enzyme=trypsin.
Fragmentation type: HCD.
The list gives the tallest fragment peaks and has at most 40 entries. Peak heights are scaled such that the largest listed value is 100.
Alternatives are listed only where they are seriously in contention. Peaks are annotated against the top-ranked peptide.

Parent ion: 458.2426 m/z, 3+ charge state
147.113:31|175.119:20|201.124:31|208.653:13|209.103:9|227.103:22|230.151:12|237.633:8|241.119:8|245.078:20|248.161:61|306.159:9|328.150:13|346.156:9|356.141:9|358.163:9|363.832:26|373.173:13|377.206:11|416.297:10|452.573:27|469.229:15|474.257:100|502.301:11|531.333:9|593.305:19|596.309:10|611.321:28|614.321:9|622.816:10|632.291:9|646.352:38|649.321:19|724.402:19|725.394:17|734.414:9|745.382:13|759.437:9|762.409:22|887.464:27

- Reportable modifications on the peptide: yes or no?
  Modifications to report: none.

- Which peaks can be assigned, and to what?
  147.113 -> y1 | 248.161 -> y2 | 377.206 -> y3 | 474.257 -> y4 | 237.633 -> y4++ | 611.321 -> y5 | 306.159 -> y5++ | 724.402 -> y6 | 887.464 -> y7 | 622.816 -> y10++ | 373.173 -> b3 | 649.321 -> b5 | 762.409 -> b6 | 593.305 -> y5-H2O | 241.119 -> b2-NH3 | 356.141 -> b3-NH3 | 469.229 -> b4-NH3 | 632.291 -> b5-NH3 | 745.382 -> b6-NH3 | 230.151 -> a2 | 734.414 -> a6 | 452.573 -> precursor-NH3+++ | 227.103 -> internal PE | 245.078 -> internal ED | 328.150 -> internal PET | 358.163 -> internal EDI

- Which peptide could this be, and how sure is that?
  KEDIYIHPETK (prob. 0.99)

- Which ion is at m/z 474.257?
  The peak at m/z 474.257 is the ion y4, which here means the last 4 residues (PETK), charge 1+.

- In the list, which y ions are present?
  y1, y2, y3, y4, y5, y6, y7 and y10.

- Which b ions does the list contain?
  b3, b5 and b6.

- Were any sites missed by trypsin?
  No cut occurred after K1, so the count is 1.